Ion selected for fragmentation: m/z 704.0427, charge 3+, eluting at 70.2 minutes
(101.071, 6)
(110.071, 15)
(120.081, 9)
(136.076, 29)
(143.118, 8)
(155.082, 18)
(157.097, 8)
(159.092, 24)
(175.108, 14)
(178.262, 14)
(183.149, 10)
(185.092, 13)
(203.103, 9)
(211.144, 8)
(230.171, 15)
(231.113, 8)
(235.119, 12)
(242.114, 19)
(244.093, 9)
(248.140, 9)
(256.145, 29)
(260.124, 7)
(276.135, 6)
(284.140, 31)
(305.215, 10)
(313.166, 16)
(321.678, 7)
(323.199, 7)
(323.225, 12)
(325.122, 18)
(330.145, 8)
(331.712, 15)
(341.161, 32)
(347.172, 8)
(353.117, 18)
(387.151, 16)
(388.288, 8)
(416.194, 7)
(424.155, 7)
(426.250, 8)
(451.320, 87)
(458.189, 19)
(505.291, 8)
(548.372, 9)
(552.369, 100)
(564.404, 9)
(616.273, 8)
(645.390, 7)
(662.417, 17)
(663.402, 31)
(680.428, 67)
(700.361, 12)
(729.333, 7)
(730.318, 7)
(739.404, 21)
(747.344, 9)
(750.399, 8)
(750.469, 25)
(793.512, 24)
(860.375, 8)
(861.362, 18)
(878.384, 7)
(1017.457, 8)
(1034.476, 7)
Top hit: QFASQANMVGPWIQTK(+304.21)
Assignment confidence: 0.99
PTMs: a TMTpro tag on K16
Elemental formula: C89[13C]7H149N23[15N]2O26S
Calculated mass: 2109.1002 Da
Bonds covered: 9 of 15
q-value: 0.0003
Order not shown by the fragments: Q1-F2, S4-N7, V9-G10, P11-W12
Matched peaks:
y1 +K(+304.21)	451.32
y2 +T	552.37
y3 +Q	680.43
y4 +I	793.51
b2 +QF	276.14
b3 +A	347.17
b7	747.34
b8 +M	878.38
b10 +VG	1034.48
y3-H2O	662.42
y3-NH3	663.40
y3-H2O^2	331.71
b3-NH3	330.15
b4-H2O	416.19
b6-NH3	616.27
b7-H2O	729.33
b7-NH3	730.32
b8-H2O	860.38
b8-NH3	861.36
b10-NH3	1017.46
a1	101.07
a2	248.14
internal-GP	155.08
internal-VG	157.10
internal-PW-CO	256.15
internal-PW	284.14
internal-GPW	341.16
imm. F	120.08
imm. W	159.09
intact tag	305.22

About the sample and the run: Organism(s): Mus musculus. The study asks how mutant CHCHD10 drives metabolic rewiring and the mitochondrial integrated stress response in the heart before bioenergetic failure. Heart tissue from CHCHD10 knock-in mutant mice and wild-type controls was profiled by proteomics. Sample conditions: material: heart. Proteins were proteolysed with trypsin. Which instrument and fragmentation? Orbitrap Fusion Lumos and HCD.